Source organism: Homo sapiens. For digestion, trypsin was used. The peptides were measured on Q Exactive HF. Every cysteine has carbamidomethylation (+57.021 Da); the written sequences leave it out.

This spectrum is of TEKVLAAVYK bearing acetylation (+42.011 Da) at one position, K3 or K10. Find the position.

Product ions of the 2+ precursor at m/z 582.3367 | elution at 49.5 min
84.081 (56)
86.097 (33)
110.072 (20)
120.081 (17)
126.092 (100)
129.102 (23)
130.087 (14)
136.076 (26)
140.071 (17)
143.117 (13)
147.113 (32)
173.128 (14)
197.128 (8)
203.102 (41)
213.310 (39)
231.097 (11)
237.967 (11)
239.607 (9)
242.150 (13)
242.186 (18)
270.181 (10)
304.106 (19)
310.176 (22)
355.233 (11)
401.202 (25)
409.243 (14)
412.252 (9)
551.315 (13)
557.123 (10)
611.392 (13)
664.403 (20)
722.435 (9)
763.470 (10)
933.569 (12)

With the modification on K3 there is a fit to y1+ at 147.113, y2+ at 310.176 and b3+ at 401.202; with it on K10 there is not. Localized to K3: TEK[+42.0106]VLAAVYK.

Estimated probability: 99%
Interpreted peaks: 84.081: imm. K-NH3, 86.097: imm. L/I, 126.092: imm. K(ac)-NH3, 129.102: y1-H2O+, 130.087: y1-NH3+, 136.076: imm. Y, 143.117: imm. K(ac), 147.113: y1+, 203.102: a2+, 231.097: b2+, 242.150: internal AAV, 310.176: y2+, 355.233: internal VLAA, 401.202: b3+, 409.243: y3+, 551.315: y5+, 664.403: y6+, 763.470: y7+, 933.569: y8+